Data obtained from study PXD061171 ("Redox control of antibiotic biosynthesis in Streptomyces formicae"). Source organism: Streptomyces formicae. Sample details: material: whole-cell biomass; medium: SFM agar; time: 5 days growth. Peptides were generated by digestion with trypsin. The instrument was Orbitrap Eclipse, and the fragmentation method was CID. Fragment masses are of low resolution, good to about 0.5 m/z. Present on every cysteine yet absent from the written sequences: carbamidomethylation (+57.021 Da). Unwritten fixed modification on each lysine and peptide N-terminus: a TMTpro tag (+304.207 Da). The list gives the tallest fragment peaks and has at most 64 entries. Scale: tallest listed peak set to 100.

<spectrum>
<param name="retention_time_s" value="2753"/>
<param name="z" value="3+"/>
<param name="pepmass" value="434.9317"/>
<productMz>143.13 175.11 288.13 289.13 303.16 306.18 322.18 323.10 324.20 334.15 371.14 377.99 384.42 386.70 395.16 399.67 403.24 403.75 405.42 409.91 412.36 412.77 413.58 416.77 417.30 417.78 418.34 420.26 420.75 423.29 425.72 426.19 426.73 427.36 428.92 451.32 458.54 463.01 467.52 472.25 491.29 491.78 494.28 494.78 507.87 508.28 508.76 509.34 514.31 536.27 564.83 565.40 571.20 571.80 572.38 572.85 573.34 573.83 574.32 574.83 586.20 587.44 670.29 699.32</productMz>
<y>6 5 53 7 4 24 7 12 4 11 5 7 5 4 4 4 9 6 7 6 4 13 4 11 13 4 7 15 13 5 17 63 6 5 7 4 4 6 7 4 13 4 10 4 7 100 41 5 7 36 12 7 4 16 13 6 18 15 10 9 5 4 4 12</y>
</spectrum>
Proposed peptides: {"RVQTPELR": "leaning"}
Peak labels:
175.11 → y1
288.13 → y2
412.77 → y7-H2O++
417.30 → y3
508.28 → b6++
514.31 → y4
564.83 → b7++